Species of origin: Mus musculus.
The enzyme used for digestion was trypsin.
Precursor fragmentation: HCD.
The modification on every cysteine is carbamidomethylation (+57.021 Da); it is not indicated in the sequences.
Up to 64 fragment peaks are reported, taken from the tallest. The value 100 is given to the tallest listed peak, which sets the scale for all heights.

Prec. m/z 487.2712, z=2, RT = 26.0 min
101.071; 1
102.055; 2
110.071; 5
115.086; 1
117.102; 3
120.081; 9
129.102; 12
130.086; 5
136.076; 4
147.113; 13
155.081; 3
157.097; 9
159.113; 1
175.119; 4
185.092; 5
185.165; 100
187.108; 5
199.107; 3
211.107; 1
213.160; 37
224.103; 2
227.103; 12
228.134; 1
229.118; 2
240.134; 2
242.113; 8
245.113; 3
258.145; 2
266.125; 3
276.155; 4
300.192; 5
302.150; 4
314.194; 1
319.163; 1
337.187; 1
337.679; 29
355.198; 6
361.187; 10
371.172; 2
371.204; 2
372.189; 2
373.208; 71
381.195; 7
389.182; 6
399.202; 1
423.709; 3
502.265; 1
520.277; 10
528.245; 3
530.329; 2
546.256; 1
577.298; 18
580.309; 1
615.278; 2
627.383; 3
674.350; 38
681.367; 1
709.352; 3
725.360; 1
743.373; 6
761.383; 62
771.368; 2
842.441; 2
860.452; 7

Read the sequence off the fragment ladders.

The precursor at m/z 487.2712 with charge 2+ has a neutral mass of 972.528 Da.

y series, C-terminal end first, starting from the mass of water plus a proton (19.018):
y1 147.113: +128.095 = K
y2 276.155: +129.042 = E
y3 373.208: +97.053 = P
y4 520.277: +147.069 = F
y5 577.298: +57.021 = G
y6 674.350: +97.052 = P
y7 761.383: +87.033 = S
y8 860.452: +99.069 = V
From the last y ion up to MH+: 113.08 = L/I

b series (read from the N-terminus; start 1.007, a proton):
b2 213.160: +212.153 = a gap that could be L/I + V
b3 300.192: +87.032 = S

The matching sequence is LVSPGFPEK, which has a calculated mass of 972.528 Da. The mass differences alone cannot distinguish L from I.

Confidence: very high
What each peak is:
mz,ion
102.055,imm E
120.081,imm F
129.102,y1-H2O+
130.086,y1-NH3+
147.113,y1+
155.081,internal PG
157.097,internal SP-CO
159.113,internal VS-CO
185.092,internal SP
185.165,a2+
187.108,internal VS
199.107,internal PE-CO
213.160,b2+
224.103,internal SPG-H2O
227.103,internal PE
242.113,internal SPG
258.145,y2-H2O+
276.155,y2+
300.192,b3+
302.150,internal PGF
337.679,y6++
355.198,y3-H2O+
372.189,y7-H2O++
373.208,y3+
381.195,y7++
389.182,internal SPGF
399.202,internal PGFP
502.265,y4-H2O+
520.277,y4+
528.245,internal PGFPE
577.298,y5+
674.350,y6+
743.373,y7-H2O+
761.383,y7+
842.441,y8-H2O+
860.452,y8+